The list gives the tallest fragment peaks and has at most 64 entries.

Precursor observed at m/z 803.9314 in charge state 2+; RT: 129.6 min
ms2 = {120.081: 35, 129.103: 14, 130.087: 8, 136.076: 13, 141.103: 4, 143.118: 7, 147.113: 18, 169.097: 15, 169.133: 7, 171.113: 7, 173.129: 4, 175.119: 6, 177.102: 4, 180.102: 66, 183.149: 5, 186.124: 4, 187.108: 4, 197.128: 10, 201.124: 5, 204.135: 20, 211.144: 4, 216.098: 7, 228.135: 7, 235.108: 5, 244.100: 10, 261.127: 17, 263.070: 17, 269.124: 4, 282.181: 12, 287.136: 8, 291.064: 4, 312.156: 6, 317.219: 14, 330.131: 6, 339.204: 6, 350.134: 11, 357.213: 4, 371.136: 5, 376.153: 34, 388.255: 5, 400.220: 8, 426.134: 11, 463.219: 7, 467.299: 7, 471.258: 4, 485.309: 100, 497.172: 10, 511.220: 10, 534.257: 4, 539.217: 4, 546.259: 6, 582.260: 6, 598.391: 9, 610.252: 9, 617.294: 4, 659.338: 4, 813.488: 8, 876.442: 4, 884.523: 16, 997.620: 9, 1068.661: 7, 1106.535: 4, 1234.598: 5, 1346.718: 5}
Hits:
1) LM(+15.99)DYAIASQIPALGK (prob. 99%)
Modifications: oxidation on M2
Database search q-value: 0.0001
Protein's organism: Caenorhabditis elegans
Peak assignments: 485.31 -> y5, 376.15 -> b3, 204.14 -> y2, 147.11 -> y1, 261.13 -> b2, 263.07 -> int M(+15.99)D, 884.52 -> y9, 169.10 -> int PA, 317.22 -> y3, 129.10 -> y1-H2O, 136.08 -> imm. Y, 282.18 -> int IPA, 426.13 -> int M(+15.99)DY, 350.13 -> int DYA, 197.13 -> b2-CH4SO, 511.22 -> a4, 497.17 -> int M(+15.99)DYA, 598.39 -> y6, 610.25 -> b5, 997.62 -> y10, 287.14 -> int ASQ, 813.49 -> y8, 400.22 -> int IASQ, 130.09 -> y1-NH3, 171.11 -> int LG, 143.12 -> int LG-CO, 216.10 -> int SQ, 463.22 -> int DYAI, 312.16 -> b3-CH4SO, 339.20 -> int QIP, 546.26 -> b5-CH4SO, 582.26 -> a5, 183.15 -> int IP-CO, 235.11 -> int YA, 1346.72 -> y13, 388.26 -> y4, 659.34 -> b6-CH4SO, 186.12 -> y2-H2O, 211.14 -> int IP, 187.11 -> y2-NH3, 141.10 -> int PA-CO, 269.12 -> int ASQ-H2O, 539.22 -> b4

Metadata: The study's record names Caenorhabditis elegans and Homo sapiens. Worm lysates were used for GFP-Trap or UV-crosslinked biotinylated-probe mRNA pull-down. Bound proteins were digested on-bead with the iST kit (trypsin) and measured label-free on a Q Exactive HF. The peptides come from proteins digested with trypsin. Which instrument and fragmentation? Q Exactive HF and HCD.